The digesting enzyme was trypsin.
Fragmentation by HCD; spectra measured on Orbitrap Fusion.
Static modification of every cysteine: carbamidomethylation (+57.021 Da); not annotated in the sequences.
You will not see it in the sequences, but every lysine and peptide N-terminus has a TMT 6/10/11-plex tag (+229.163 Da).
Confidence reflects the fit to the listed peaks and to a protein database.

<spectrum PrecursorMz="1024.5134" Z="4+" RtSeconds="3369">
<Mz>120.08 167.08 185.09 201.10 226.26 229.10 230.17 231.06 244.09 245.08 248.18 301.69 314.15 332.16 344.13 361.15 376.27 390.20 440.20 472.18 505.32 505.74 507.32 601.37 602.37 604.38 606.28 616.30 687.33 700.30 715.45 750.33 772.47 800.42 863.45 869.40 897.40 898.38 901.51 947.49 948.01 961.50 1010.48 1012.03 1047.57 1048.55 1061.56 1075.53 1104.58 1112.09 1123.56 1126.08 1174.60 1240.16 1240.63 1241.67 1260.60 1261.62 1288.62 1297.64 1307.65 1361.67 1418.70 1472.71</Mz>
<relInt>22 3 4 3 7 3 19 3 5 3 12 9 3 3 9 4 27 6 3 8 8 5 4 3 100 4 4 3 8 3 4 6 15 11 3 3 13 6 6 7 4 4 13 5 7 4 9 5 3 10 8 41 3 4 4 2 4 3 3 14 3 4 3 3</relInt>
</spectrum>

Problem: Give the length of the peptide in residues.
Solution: 32 residues long.

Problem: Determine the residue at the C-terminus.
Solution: Lysine, written K.

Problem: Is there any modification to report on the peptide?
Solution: Negative.

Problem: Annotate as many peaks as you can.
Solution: y1 +K at 376.27 | y2 +E at 505.32 | y3 +P at 602.37 | y3^2 at 301.69 | y4 +L at 715.45 | y5 +G at 772.47 | y6 +E at 901.51 | b1 +C at 390.20 | b3 +SE at 606.28 | b5 +GS at 750.33 | b6 +F at 897.40 | b7 +L at 1010.48 | b8 +L at 1123.56 | b13^2 at 863.45 | b15^2 +PV at 961.50 | b16^2 +T at 1012.03 | b17^2 +V at 1061.56 | b18^2 +E at 1126.08 | b19^2 +P at 1174.60 | b21^2 +MD at 1297.64 | b22^2 +Q at 1361.67 | b10-H2O at 1307.65 | a6 at 869.40 | int PM-CO at 201.10 | int PM at 229.10 | int DD at 231.06 | int DQ at 244.09 | int DE at 245.08 | int PMD at 344.13 | int PMDQ at 472.18 | int PMDQLD at 700.30 | immonium F at 120.08 | whole tag at 230.17

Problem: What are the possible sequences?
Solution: CSEGSFLLTTFPRPVTVEPMDQLDDEEGLPEK
Probability correct: 99%